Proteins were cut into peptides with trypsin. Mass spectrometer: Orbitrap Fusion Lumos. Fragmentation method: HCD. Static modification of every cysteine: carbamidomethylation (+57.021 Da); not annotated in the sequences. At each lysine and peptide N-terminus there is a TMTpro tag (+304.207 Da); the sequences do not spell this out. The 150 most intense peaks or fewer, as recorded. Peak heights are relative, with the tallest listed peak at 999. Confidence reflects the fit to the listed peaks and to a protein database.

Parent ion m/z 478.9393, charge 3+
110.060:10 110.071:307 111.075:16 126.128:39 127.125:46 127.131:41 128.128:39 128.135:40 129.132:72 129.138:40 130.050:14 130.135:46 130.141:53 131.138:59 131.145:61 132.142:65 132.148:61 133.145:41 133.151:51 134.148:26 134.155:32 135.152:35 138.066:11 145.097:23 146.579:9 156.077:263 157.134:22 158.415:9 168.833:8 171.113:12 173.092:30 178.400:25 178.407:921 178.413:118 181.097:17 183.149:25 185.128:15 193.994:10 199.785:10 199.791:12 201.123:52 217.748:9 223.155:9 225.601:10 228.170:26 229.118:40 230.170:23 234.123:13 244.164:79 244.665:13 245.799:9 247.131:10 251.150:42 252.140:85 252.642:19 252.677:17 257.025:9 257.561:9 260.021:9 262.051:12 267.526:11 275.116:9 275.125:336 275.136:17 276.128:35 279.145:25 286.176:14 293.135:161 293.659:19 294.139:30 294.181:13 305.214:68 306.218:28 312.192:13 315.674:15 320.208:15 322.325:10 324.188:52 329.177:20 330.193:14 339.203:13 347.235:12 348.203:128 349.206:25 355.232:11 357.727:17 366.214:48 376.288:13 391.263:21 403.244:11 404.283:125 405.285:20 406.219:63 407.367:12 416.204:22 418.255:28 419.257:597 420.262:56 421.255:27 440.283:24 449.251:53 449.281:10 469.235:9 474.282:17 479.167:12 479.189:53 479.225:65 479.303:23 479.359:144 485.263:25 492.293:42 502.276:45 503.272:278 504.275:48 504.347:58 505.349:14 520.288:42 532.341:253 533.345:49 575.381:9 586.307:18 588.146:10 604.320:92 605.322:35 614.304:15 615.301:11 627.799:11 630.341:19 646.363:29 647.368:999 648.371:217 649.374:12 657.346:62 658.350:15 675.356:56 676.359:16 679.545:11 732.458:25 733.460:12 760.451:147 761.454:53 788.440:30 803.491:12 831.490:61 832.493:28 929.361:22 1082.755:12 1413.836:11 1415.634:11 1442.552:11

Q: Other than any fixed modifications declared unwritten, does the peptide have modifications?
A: None to report.

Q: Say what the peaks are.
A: 156.08 -> y1 | 293.14 -> y2 | 406.22 -> y3 | 503.27 -> y4 | 252.14 -> y4(2+) | 604.32 -> y5 | 675.36 -> y6 | 788.44 -> y7 | 419.26 -> b1 | 532.34 -> b2 | 647.37 -> b3 | 760.45 -> b4 | 831.49 -> b5 | 138.07 -> y1-H2O | 275.13 -> y2-H2O | 485.26 -> y4-H2O | 586.31 -> y5-H2O | 293.66 -> y5-H2O(2+) | 657.35 -> y6-H2O | 329.18 -> y6-H2O(2+) | 630.34 -> b3-NH3 | 391.26 -> a1 | 504.35 -> a2 | 732.46 -> a4 | 803.49 -> a5 | 145.10 -> AT-CO internal | 157.13 -> LA-CO internal | 173.09 -> AT internal | 185.13 -> LA internal | 201.12 -> ID-CO internal | 223.16 -> LH-CO internal | 229.12 -> ID internal | 251.15 -> LH internal | 286.18 -> LAT internal | 294.18 -> TPL-H2O internal | 312.19 -> TPL internal | 348.20 -> PLH internal | 449.25 -> TPLH internal | 110.07 -> Imm-H | 305.21 -> cleaved tag | 126.13 -> reporter | 127.13 -> reporter | 127.13 -> reporter | 128.13 -> reporter | 128.14 -> reporter | 129.13 -> reporter | 129.14 -> reporter | 130.14 -> reporter | 130.14 -> reporter | 131.14 -> reporter | 131.15 -> reporter | 132.14 -> reporter | 132.15 -> reporter | 133.15 -> reporter | 133.15 -> reporter | 134.15 -> reporter | 134.16 -> reporter | 135.15 -> reporter | 111.08 -> Imm-H isotope | 252.64 -> y4(2+) isotope | 276.13 -> y2-H2O isotope | 294.14 -> y2 isotope | 306.22 -> cleaved tag isotope | 349.21 -> PLH internal isotope | 420.26 -> b1 isotope | 504.28 -> y4 isotope | 505.35 -> a2 isotope | 533.35 -> b2 isotope | 605.32 -> y5 isotope | 648.37 -> b3 isotope | 649.37 -> b3 2nd isotope | 658.35 -> y6-H2O isotope | 676.36 -> y6 isotope | 733.46 -> a4 isotope | 761.45 -> b4 isotope | 832.49 -> b5 isotope

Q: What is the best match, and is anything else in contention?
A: NIDLATPLHH
Est. probability: 99%

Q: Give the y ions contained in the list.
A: y1, y2, y3, y4, y5, y6 and y7.

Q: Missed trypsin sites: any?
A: No, none.